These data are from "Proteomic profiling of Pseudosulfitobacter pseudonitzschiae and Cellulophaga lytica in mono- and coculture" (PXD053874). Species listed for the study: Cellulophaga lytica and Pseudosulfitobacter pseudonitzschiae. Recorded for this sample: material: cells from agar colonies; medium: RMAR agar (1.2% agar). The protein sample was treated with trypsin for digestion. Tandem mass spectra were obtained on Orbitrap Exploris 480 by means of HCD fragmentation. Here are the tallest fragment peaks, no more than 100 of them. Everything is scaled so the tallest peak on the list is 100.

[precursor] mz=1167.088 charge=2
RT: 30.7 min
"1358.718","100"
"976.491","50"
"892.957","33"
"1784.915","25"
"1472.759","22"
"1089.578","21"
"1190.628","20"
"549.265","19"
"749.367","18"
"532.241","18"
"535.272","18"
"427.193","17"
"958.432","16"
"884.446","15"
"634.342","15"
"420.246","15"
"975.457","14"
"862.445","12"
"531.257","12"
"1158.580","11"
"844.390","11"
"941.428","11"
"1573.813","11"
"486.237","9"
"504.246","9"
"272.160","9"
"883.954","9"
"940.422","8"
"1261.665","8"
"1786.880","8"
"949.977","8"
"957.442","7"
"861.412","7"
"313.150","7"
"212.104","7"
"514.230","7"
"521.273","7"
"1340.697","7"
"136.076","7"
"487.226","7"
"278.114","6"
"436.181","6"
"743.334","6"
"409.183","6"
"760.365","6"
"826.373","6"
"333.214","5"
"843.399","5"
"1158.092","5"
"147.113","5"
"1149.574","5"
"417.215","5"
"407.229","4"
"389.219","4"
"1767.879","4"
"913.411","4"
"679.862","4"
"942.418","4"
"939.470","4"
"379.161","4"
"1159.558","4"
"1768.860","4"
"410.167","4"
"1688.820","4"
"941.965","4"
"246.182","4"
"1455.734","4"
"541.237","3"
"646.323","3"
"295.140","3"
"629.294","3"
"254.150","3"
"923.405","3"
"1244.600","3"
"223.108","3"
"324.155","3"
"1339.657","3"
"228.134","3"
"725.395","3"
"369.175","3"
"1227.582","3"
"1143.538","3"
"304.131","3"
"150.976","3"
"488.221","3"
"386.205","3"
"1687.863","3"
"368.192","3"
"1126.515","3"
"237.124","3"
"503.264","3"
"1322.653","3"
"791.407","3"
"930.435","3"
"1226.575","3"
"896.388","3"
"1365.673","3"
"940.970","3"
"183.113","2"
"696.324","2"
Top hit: LGTYNPNTNPATINLDVDSSVK
Est. probability: 99%
Intensity explained: 79%
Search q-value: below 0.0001
Ion assignments:
147.113	y1
246.182	y2
333.214	y3
420.246	y4
535.272	y5
634.342	y6
749.367	y7
862.445	y8
976.491	y9
1089.578	y10
1190.628	y11
1261.665	y12
1358.718	y13
679.862	y13^2
1472.759	y14
1573.813	y15
1687.863	y16
1784.915	y17
892.957	y17^2
949.977	y18^2
272.160	b3
549.265	b5
646.323	b6
760.365	b7
861.412	b8
975.457	b9
1143.538	b11
1244.600	b12
1340.697	y13-H2O
1455.734	y14-NH3
1767.879	y17-NH3
883.954	y17-H2O^2
884.446	y17-NH3^2
940.970	y18-H2O^2
254.150	b3-H2O
417.215	b4-H2O
531.257	b5-H2O
532.241	b5-NH3
629.294	b6-NH3
743.334	b7-NH3
843.399	b8-H2O
844.390	b8-NH3
957.442	b9-H2O
958.432	b9-NH3
1126.515	b11-NH3
1226.575	b12-H2O
1339.657	b13-H2O
521.273	a5
1158.580	precursor-NH3^2
212.104	internal-NP
228.134	internal-IN
278.114	internal-YN
295.140	internal-PNT-H2O
313.150	internal-PNT
379.161	internal-TYN
427.193	internal-NPNT
436.181	internal-GTYN
136.076	imm. Y
1227.582	b12-H2O 13C